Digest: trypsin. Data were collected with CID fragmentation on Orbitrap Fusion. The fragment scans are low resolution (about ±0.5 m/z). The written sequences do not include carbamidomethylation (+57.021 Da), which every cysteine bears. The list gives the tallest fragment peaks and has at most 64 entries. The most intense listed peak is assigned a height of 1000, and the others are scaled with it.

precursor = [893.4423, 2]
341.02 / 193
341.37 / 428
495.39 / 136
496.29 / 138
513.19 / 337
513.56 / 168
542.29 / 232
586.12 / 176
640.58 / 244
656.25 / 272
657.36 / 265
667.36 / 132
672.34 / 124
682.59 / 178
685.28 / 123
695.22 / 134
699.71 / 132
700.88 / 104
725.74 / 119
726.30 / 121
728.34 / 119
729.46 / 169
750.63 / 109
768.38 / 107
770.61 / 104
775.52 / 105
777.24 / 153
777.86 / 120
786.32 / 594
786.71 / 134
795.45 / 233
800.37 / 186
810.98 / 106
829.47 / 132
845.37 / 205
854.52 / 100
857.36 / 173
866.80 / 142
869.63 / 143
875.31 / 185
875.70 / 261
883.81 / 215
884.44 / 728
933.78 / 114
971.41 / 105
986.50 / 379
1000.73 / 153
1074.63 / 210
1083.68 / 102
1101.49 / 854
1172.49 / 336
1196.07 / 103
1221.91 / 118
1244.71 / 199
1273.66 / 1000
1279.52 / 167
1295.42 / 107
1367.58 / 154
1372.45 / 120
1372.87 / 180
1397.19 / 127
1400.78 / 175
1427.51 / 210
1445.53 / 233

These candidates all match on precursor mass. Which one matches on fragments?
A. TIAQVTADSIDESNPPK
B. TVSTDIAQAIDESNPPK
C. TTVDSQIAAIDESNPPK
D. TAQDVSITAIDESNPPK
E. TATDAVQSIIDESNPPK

Chosen: A (TIAQVTADSIDESNPPK).

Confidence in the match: 0.99
Peak identities:
341.37: y3
542.29: y5
786.32: y7
986.50: y9
1101.49: y10
1172.49: y11
1273.66: y12
1372.87: y13
513.19: b5
685.28: b7
800.37: b8
1244.71: b12
1445.53: b14
768.38: y7-H2O
495.39: b5-H2O
496.29: b5-NH3
667.36: b7-H2O
1427.51: b14-H2O
884.44: prec-H2O++